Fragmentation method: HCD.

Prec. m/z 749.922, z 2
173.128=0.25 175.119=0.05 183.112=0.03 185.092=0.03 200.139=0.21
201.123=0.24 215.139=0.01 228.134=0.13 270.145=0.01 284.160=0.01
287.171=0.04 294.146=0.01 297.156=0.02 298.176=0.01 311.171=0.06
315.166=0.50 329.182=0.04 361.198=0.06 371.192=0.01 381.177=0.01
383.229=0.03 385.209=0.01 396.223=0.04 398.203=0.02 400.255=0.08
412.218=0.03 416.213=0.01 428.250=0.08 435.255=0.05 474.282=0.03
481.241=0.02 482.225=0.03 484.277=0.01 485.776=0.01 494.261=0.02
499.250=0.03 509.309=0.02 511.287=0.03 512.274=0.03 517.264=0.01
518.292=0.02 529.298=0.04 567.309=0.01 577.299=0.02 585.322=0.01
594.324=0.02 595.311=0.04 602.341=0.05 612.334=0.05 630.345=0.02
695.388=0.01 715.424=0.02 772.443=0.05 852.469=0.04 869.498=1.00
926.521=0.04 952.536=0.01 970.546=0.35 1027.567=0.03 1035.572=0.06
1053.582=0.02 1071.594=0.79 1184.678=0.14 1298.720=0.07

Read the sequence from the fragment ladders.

Charge 2+ and m/z 749.922 put the neutral mass of the precursor at 1497.829 Da.

y fragments, read from the C-terminus, starting with one water and one proton (19.018):
y1 175.119: +156.101 = R
y2 361.198: +186.079 = W
y3 474.282: +113.084 = L/I
y4 602.341: +128.059 = Q
y5 715.424: +113.083 = L/I
y6 772.443: +57.019 = G
y7 869.498: +97.055 = P
y8 970.546: +101.048 = T
y9 1071.594: +101.048 = T
y10 1184.678: +113.084 = L/I
y11 1298.720: +114.042 = N
MH+ exceeds the last y ion by 200.12, corresponding to tentatively L/I + S, or T + V, order unknown

From a start of one proton (1.007), the b ions read from the N-terminal end:
b2 201.123: +200.116 = tentatively L/I + S, or T + V, order unknown
b3 315.166: +114.043 = N
b4 428.250: +113.084 = L/I
b5 529.298: +101.048 = T
b6 630.345: +101.047 = T

Sequence with mass gaps: [gap 200.116]NLTTPGLQLWR. I and L are not distinguished.

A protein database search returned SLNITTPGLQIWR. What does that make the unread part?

SL weighs 200.116, for the gap of 200.116.
Calculated mass 1497.830 Da; observed 1497.829 Da.

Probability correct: 99%
Annotation:
y7: 869.498
y9: 1071.594
b3: 315.166
y8: 970.546
a2: 173.128
b2: 201.123
int(LN-CO): 200.139
y10: 1184.678
int(LN): 228.134
a4: 400.255
b4: 428.250
y11: 1298.720
y2: 361.198
int(NIT-H2O): 311.171
y6: 772.443
b6-H2O: 612.334
y1: 175.119
y4: 602.341
y7(2+): 435.255
b5: 529.298
y7-NH3: 852.469
a3: 287.171
int(NIT): 329.182
int(PGLQ): 396.223
b5-H2O: 511.287
y3: 474.282
b2-H2O: 183.112
b5-NH3: 512.274
int(PGLQI): 509.309
b6: 630.345
b3-H2O: 297.156
y9-H2O: 1053.582
y5: 715.424
y8(2+): 485.776
int(IT): 215.139
y8-H2O: 952.536
int(PGLQIW): 695.388